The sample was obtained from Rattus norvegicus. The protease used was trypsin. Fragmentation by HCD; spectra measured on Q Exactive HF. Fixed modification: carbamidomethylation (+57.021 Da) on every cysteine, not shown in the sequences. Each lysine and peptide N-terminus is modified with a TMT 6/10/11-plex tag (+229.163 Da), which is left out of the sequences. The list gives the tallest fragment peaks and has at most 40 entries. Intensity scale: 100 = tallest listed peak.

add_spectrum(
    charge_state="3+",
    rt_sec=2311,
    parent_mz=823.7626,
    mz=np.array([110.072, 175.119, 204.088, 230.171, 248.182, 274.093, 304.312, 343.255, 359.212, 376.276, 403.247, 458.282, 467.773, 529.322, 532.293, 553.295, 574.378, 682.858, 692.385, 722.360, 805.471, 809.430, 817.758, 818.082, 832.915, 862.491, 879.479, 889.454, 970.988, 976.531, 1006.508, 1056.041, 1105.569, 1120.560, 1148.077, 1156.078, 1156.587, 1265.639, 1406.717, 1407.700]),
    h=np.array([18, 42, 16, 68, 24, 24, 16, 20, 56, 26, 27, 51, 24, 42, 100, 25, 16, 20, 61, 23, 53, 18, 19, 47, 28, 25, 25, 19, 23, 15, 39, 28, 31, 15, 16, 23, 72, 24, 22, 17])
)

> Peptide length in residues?
17 residues.

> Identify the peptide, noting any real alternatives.
EVAYLGNEVSDEECLKR - very high

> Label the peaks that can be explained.
175.119 = y1; 230.171 = intact tag; 359.212 = b1; 403.247 = y4²⁺; 458.282 = b2; 467.773 = y5²⁺; 529.322 = b3; 532.293 = y6²⁺; 682.858 = y9²⁺; 692.385 = b4; 805.471 = b5; 817.758 = precursor-H2O³⁺; 818.082 = precursor-NH3³⁺; 832.915 = y12²⁺; 862.491 = b6; 889.454 = y13²⁺; 970.988 = y14²⁺; 976.531 = b7; 1006.508 = y15²⁺; 1056.041 = y16²⁺; 1105.569 = b8; 1148.077 = b16²⁺; 1265.639 = y8; 1406.717 = b11

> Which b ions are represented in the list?
b1, b2, b3, b4, b5, b6, b7, b8, b11 and b16.

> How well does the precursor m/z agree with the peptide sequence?
The calculated value is m/z 823.7614, and the resulting error is +1.5 ppm.

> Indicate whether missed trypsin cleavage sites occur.
n = 1; after K16.